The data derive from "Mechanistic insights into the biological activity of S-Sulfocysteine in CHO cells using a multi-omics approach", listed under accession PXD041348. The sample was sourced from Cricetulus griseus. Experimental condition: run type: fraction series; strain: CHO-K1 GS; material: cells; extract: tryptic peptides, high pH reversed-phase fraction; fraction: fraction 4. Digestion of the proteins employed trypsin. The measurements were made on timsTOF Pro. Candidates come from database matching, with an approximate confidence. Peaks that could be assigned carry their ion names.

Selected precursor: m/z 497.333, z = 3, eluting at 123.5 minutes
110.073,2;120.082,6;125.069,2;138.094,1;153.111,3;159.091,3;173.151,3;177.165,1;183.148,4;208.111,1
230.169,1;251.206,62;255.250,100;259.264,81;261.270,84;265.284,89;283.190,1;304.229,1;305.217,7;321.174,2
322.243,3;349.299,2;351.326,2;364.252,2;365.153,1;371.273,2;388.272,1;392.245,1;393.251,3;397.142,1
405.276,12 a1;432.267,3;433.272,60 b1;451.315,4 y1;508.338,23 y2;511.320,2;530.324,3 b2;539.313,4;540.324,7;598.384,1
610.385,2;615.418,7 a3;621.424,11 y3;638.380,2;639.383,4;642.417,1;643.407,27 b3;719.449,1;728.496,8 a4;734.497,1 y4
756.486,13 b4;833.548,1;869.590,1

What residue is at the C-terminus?
Lysine, K.

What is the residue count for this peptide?
Its length is 8 residues.

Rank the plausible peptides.
* [TMTpro]-QPLLIIGK[TMTpro] (confidence 99%)

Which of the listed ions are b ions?
b1, b2, b3 and b4.

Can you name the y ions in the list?
y1, y2, y3 and y4.

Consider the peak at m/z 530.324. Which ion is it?
The ion observed at m/z 530.324 is b2. It represents the first 2 residues (QP), charge 1+.